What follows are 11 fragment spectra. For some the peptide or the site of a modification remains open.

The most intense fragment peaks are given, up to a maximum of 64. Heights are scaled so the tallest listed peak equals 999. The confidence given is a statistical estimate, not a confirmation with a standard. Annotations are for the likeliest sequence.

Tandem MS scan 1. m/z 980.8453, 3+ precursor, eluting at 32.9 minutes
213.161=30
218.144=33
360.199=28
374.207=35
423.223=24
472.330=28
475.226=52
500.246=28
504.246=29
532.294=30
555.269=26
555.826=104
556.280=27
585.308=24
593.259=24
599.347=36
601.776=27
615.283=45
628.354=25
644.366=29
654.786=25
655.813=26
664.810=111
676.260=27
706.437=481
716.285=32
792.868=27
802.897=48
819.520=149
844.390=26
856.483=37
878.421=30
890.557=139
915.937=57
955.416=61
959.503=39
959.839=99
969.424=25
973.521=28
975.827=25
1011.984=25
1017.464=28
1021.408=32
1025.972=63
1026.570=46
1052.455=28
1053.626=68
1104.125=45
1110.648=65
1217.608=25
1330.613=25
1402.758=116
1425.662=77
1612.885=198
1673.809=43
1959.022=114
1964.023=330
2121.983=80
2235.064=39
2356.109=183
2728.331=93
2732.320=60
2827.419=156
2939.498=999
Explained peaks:
472.330 y4
706.437 y6 +PH
819.520 y7 +L
890.557 y8 +A
1053.626 y9 +Y
1110.648 y10 +G
555.826 y10^2+
1402.758 y12 +YE
1612.885 y14 +PI
856.483 y15^2+ +V
2728.331 y25
2827.419 y26 +V
213.161 b2 +IV
360.199 b3 +M[Oxidation]
475.226 b4 +D
615.283 b12^2+
664.810 b13^2+ +V
1425.662 b14 +P
915.937 b17^2+ +IYE
1025.972 b19^2+ +GY
2121.983 b20 +A
2235.064 b21 +L
716.285 b7-H2O
655.813 b13-H2O^2+
959.503 parent-CH4SO^3+
374.207 PIY internal
959.839 parent-CH4SO^3+ M+1
Rank 1: IVM[Oxidation]DSGDGVTHTVPIYEGYALPHAILR
Confidence: 99%
Mods: oxidation on M3; Monoisotopic mass: 2939.4851 Da; Termini: one end was not made by the enzyme

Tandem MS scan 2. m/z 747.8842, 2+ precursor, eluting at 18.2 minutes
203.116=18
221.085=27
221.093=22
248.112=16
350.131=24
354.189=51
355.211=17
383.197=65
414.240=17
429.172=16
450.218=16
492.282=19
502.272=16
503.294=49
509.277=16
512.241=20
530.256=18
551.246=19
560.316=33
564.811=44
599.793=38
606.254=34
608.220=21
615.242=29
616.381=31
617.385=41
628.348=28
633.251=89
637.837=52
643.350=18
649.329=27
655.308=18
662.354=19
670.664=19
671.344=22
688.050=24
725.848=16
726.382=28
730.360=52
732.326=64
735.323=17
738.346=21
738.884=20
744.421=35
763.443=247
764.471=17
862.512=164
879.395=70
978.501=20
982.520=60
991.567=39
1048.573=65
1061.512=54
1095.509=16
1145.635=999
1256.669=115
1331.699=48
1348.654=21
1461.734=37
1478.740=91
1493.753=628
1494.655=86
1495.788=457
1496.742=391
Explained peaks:
503.294 y4
616.381 y5 +I
763.443 y6 +F
862.512 y7 +V
991.567 y8 +E
1048.573 y9 +G
1145.635 y10 +P
637.837 y11^2+ +E
1331.699 y12 +G
221.093 b2 +YG
350.131 b3 +E
633.251 b6 +PGE
732.326 b7 +V
879.395 b8 +F
1348.654 b12
564.811 y10-NH3^2+
1256.669 y11-H2O
429.172 b4-H2O
615.242 b6-H2O
738.884 parent-H2O^2+
560.316 FINK[Carbamidomethyl] internal
643.350 PGEVFI internal
Rank 1: YGEPGEVFINK[Carbamidomethyl]GK
Confidence: 70%
Alternatives: something unlisted [30%]

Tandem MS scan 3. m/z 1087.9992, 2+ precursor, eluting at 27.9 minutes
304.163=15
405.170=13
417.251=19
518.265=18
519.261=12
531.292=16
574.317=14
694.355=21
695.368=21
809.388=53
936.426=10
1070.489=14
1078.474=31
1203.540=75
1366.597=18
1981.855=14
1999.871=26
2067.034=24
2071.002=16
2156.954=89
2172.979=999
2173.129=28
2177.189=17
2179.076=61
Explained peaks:
574.317 y4
1203.540 y10
1366.597 y11 +Y
936.426 y15^2+
304.163 b2 +[Carbamidomethyl]-FV
417.251 b3 +I
531.292 b4 +N
694.355 b5 +Y
809.388 b6 +D
Rank 1: [Carbamidomethyl]-FVINYDYPNSSEDYVHR
Confidence: 40%
Alternatives: something unlisted [60%]

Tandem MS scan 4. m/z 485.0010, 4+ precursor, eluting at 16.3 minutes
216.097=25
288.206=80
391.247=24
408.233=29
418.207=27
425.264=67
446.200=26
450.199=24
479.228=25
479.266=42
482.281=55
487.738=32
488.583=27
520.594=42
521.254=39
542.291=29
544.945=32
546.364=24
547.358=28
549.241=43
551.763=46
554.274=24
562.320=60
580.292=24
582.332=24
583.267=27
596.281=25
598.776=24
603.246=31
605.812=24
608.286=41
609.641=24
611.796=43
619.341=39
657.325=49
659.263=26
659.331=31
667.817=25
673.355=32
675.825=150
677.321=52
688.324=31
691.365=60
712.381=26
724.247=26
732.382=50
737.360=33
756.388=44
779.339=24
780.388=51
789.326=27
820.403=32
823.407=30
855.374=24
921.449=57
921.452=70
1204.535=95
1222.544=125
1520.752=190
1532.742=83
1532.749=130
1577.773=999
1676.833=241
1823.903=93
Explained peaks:
288.206 y2 +LR
425.264 y3 +H
562.320 y4 +H
691.365 y5 +E
820.403 y6 +E
921.452 y7 +T
1222.544 y9 +E[Carbamidomethyl]D
675.825 y10^2+ +K
488.583 y11^3+ +I
1520.752 y12 +G
1577.773 y13 +G
1676.833 y14 +V
1823.903 y15 +F
408.233 y3-NH3
673.355 y5-H2O
1204.535 y9-H2O
780.388 y13-H2O^2+
Rank 1: IFVGGIKE[Carbamidomethyl]DTEEHHLR
Confidence: 25%
Alternatives: IFVGGIKED[Carbamidomethyl]TEEHHLR [20%]; LFVGGIKED[Carbamidomethyl]TEEHHLR [20%]; IFVGGIK[Carbamidomethyl]EDTEEHHLR [10%]; something unlisted [25%]

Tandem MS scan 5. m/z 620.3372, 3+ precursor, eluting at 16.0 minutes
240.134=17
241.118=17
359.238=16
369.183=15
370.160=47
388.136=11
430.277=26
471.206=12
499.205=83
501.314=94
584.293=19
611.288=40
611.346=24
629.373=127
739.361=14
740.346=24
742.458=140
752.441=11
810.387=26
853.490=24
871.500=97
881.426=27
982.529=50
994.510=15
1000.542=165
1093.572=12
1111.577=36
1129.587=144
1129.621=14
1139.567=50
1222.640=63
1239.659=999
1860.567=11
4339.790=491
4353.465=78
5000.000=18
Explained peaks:
359.238 y3 +LAR
430.277 y4 +A
501.314 y5 +A
629.373 y6 +Q
742.458 y7 +L
871.500 y8 +E
1000.542 y9 +E
1129.587 y10 +E
853.490 y8-H2O
982.529 y9-H2O
1111.577 y10-H2O
388.136 EEE internal
Rank 1: MQLAKREEELQAALAR at M+2
Confidence: 65%
Alternatives: MQ[Deamidated]LAKREEELQAALAR at M+1 [35%]

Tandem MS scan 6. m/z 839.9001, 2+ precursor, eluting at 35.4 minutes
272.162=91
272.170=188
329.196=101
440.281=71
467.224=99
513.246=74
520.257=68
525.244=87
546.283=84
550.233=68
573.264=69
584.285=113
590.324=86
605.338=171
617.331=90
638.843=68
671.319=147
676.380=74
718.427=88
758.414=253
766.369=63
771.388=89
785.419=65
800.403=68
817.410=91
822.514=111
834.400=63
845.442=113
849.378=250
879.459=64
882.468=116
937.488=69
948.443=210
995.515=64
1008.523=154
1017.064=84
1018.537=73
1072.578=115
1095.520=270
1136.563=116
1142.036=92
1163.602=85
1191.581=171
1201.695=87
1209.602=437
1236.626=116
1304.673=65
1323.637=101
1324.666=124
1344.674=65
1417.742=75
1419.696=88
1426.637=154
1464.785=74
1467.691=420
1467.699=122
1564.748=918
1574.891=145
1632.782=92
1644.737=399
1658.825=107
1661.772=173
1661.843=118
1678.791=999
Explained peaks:
272.170 y2 +PR
573.264 y4 +E[Carbamidomethyl]D
849.378 y6 +EF
948.443 y7 +V
1095.520 y8 +F
1467.691 y12
1564.748 y13 +P
513.246 b5
584.285 b6 +A
1678.791 parent
520.257 PGFAF internal
Rank 1: NPPGFAFVEFE[Carbamidomethyl]DPR
Confidence: 40%
Alternatives: NPPGFAFVEFED[Carbamidomethyl]PR [30%]; something unlisted [30%]

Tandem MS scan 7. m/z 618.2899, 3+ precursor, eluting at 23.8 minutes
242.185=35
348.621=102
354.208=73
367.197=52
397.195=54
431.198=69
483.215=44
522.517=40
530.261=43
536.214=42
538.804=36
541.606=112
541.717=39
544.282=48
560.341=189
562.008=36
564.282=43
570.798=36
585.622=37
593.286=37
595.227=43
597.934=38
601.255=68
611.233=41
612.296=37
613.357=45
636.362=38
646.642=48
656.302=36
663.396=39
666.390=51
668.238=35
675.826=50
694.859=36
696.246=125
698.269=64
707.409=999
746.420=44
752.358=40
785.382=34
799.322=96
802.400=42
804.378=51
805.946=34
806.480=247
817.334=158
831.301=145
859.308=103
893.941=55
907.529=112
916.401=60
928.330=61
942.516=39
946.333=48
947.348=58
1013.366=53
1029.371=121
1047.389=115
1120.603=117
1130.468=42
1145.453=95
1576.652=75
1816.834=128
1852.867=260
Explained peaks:
560.341 y4
707.409 y5 +F
354.208 y5^2+
806.480 y6 +V
907.529 y7 +T
694.859 y11^2+
541.606 y13^3+ +PH
536.214 b5
696.246 b6 +C[Carbamidomethyl]
348.621 b6^2+
859.308 b7 +Y
946.333 b8 +S
1047.389 b9 +T
242.185 y2-H2O
570.798 y9-NH3^2+
928.330 b8-H2O
1029.371 b9-H2O
1576.652 b13-NH3
612.296 parent-H2O^3+
1852.867 parent
Rank 1: DDPHAC[Carbamidomethyl]YSTVFDK[Carbamidomethyl]LK
Confidence: 50%
Alternatives: DDPHAC[Carbamidomethyl]YSTVFD[Carbamidomethyl]KLK [20%]; something unlisted [30%]

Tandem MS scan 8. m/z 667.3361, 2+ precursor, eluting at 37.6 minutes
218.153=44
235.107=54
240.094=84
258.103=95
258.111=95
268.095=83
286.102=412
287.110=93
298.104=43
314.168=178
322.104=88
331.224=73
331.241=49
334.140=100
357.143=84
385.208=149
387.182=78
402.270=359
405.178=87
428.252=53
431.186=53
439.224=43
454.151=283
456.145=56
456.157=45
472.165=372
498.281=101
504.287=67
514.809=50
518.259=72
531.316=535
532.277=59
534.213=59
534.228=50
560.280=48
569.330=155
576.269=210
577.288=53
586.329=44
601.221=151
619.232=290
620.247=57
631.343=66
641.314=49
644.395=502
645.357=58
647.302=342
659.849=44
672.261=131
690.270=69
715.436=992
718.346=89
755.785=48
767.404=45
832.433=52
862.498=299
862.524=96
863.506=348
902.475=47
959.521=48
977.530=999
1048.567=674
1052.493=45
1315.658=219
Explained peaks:
218.153 y2 +AK
402.270 y4 +AL
531.316 y5 +E
644.395 y6 +I
715.436 y7 +A
862.498 y8 +F
977.530 y9 +D
1048.567 y10 +A
286.102 b2 +[Formyl]-EQ
357.143 b3 +A
472.165 b4 +D
619.232 b5 +F
690.270 b6 +A
959.521 y9-H2O
268.095 b2-H2O
454.151 b4-H2O
601.221 b5-H2O
672.261 b6-H2O
258.111 a2
314.168 AIE internal
334.140 ADF internal
385.208 AIEA internal
405.178 ADFA internal
Rank 1: [Formyl]-EQADFAIEALAK
Confidence: 45%
Alternatives: [Formyl]-EQADFALEALAK [45%]

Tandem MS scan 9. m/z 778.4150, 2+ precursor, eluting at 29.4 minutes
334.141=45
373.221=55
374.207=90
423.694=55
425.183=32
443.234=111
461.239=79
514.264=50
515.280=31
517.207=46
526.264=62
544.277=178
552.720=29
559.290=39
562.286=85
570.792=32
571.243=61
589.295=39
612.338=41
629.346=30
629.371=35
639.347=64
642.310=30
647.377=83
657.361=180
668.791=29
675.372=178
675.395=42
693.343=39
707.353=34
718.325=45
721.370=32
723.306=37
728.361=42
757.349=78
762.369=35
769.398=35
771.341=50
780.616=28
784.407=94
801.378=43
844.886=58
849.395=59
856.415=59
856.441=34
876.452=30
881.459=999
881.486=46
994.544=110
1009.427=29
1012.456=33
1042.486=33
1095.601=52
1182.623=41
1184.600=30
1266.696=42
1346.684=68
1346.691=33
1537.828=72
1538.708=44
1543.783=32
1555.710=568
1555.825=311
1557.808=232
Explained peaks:
559.290 y4
784.407 y6 +PQ
881.459 y7 +P
994.544 y8 +L
1095.601 y9 +T
1182.623 y10 +S
374.207 b3 +PLY
461.239 b4 +S
562.286 b5 +T
675.372 b6 +L
721.370 y12-NH3^2+
443.234 b4-H2O
544.277 b5-H2O
657.361 b6-H2O
647.377 a6
1555.825 parent
Rank 1: PLYSTLPPQQQQR
Confidence: 99%
Mods: none; Monoisotopic mass: 1554.8154 Da; Termini: one end was not made by the enzyme

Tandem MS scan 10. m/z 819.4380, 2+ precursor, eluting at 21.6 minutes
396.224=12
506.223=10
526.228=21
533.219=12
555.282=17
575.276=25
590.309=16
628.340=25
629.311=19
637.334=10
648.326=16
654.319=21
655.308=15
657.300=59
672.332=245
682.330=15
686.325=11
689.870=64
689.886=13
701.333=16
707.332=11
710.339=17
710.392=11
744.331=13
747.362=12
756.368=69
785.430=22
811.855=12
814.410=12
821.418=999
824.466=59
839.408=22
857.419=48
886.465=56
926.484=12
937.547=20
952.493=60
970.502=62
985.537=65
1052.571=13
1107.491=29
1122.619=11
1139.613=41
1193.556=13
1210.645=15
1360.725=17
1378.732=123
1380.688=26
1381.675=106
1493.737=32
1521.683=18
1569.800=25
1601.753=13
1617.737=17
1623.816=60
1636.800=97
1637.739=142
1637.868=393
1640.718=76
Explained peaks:
628.340 y6
824.466 y8 +PV
937.547 y9 +L
1052.571 y10 +D
1139.613 y11 +S
1210.645 y12 +A
1378.732 y14 +PA
689.870 y14^2+
701.333 b7
814.410 b8 +L
710.392 y7-NH3
1360.725 y14-H2O
1637.868 parent
Rank 1: MKPAASDLPVPAEGVR
Confidence: 90%
Mods: none; Monoisotopic mass: 1636.8607 Da; Termini: one end was not made by the enzyme

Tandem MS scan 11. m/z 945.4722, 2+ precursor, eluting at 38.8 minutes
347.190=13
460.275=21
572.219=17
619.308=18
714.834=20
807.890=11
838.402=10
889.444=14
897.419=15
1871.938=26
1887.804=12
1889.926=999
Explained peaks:
347.190 y3 +AEK
460.275 y4 +L
897.419 y8
838.402 y15^2+
619.308 b6
1889.926 parent
Rank 1: ITGEAFVQFASQELAEK + a sodium ion in place of a proton (+21.982 Da) (site open)
Confidence: 40%
Alternatives: something unlisted [60%]

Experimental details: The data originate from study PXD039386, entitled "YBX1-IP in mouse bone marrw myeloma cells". Organism: Mus musculus. Conditions of this sample: material: bone marrow myeloma cells; treatment: immunoprecipitation with anti-YBX1 antibody; extract: YBX1 immunoprecipitate, in-gel trypsin digest. Protein cleavage by trypsin. Tandem mass spectra were obtained on Q Exactive HF by means of CID fragmentation.